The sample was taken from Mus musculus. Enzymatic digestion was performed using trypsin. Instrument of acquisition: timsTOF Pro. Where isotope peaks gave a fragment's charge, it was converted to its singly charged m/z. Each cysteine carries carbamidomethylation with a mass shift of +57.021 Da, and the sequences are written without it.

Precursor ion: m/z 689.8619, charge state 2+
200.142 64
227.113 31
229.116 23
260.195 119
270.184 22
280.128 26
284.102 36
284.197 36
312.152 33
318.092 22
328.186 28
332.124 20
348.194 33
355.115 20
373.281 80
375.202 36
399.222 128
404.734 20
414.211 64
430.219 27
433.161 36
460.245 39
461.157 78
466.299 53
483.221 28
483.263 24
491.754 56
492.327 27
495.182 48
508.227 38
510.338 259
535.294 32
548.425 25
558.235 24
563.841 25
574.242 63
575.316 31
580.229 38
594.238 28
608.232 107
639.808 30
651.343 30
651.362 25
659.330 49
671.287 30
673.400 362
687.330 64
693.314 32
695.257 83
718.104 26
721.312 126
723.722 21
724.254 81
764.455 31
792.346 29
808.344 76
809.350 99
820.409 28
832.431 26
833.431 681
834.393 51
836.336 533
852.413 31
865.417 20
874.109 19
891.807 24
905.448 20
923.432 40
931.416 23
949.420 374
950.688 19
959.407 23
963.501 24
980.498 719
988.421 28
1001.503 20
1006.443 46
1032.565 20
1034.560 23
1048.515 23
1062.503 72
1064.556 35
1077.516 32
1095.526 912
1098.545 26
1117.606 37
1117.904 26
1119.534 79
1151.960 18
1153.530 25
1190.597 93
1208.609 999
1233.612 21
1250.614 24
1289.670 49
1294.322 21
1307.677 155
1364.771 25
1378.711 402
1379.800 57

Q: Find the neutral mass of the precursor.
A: Take the m/z, subtract 1.00728, multiply what remains by 2, and you get 1377.709 Da.

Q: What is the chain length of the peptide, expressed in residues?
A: It contains 11 residues.

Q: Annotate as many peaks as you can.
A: 260.195 y2, 373.281 y3, 510.338 y4, 673.400 y5, 833.431 y6, 980.498 y7, 1095.526 y8, 1208.609 y9, 1307.677 y10, 284.197 b3, 399.222 b4, 1006.443 b8, 1119.534 b9, 492.327 y4-H2O, 1077.516 y8-H2O, 1190.597 y9-H2O, 1289.670 y10-H2O, 1378.711 prec, 229.116 internal LD, 328.186 internal VLD, 414.211 internal YHL, 461.157 internal CYH, 574.242 internal CYHL

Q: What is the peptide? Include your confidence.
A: AVLDFCYHLLK - 0.99

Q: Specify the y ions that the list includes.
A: y2, y3, y4, y5, y6, y7, y8, y9 and y10.

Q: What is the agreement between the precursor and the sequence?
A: Error -1.6 ppm vs. calculated m/z 689.8630.

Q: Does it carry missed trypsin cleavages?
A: It has none.

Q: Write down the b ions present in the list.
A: b3, b4, b8 and b9.